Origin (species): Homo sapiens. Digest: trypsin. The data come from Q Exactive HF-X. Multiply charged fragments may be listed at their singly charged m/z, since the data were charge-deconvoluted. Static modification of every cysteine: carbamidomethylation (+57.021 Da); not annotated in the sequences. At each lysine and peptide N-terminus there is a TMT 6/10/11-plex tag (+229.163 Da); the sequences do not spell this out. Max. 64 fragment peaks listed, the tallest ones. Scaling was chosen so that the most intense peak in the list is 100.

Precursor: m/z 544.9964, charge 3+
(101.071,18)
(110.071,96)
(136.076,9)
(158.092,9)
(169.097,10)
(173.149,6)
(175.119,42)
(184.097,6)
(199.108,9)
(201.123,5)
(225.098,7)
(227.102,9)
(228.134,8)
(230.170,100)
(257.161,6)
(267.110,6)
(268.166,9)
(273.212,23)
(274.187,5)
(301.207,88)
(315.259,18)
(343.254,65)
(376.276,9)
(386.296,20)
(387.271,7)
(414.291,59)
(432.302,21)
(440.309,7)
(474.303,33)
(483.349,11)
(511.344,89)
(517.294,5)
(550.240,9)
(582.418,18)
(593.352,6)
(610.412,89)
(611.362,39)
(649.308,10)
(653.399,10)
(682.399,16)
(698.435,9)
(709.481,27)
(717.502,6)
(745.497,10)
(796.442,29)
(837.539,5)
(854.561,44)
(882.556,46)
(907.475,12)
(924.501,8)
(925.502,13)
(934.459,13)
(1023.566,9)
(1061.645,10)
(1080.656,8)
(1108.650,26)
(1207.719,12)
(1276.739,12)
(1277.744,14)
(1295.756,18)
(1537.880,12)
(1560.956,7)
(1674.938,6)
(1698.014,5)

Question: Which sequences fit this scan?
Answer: LPAVVQNAHSLVR [confident, 99%]

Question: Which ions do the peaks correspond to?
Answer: 175.119 is y1+; 274.187 is y2+; 387.271 is y3+; 474.303 is y4+; 611.362 is y5+; 682.399 is y6+; 796.442 is y7+; 924.501 is y8+; 1023.566 is y9+; 343.254 is b1+; 440.309 is b2+; 511.344 is b3+; 610.412 is b4+; 709.481 is b5+; 837.539 is b6+; 158.092 is y1-NH3+; 257.161 is y2-NH3+; 593.352 is y5-H2O+; 907.475 is y8-NH3+; 315.259 is a1+; 483.349 is a3+; 582.418 is a4+; 169.097 is internal PA; 201.123 is internal SL; 225.098 is internal HS; 228.134 is internal VQ; 268.166 is internal PAV; 101.071 is imm Q; 110.071 is imm H; 230.170 is whole tag

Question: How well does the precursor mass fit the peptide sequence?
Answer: With a calculated m/z of 544.9964, the error comes to 0.0 ppm.

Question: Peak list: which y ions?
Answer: y1, y2, y3, y4, y5, y6, y7, y8 and y9.

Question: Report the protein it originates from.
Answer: L-fucose kinase (FCSK, Q8N0W3), residues 953 to 965.